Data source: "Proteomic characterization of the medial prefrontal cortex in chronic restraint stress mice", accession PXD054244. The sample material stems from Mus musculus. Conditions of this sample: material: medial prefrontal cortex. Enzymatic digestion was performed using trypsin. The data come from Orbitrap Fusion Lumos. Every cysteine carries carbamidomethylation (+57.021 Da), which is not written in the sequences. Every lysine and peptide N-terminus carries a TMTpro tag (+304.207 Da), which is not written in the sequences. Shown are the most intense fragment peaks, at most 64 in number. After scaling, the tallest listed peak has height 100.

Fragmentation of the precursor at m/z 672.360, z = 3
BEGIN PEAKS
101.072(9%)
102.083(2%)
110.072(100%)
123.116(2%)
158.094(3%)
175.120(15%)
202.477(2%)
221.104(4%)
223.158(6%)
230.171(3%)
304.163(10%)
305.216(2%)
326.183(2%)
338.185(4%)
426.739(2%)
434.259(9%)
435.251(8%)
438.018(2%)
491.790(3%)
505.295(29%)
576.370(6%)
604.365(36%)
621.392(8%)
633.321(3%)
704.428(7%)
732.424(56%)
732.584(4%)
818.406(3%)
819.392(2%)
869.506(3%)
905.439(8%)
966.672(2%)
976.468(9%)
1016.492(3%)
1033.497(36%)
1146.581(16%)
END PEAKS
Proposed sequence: EAVQHLGASANLSEER - 0.99
Modified residues: only the fixed ones; Chemical formula: C78[13C]7H140N24[15N]2O30; Calculated monoisotopic mass: 2014.0404 Da; Share of listed intensity explained: 88%; Backbone bonds with an ion: 12 of 15; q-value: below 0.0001; From protein: COMM domain-containing protein 5 (Commd5, Q8R395); Organism: Mus musculus; Precursor neutral mass: 2014.058 Da
Peaks accounted for: 110.072 is immonium H, 732.424 is b4, 1033.497 is y10, 604.365 is b3, 505.295 is b2, 1146.581 is y11, 175.120 is y1, 304.163 is y2, 101.072 is immonium Q, 976.468 is y9, 434.259 is b1, 435.251 is b5++, 905.439 is y8, 704.428 is a4, 576.370 is a3, 491.790 is b6++, 818.406 is y7, 633.321 is y5, 158.094 is y1-NH3, 426.739 is b5-NH3++, 305.216 is intact tag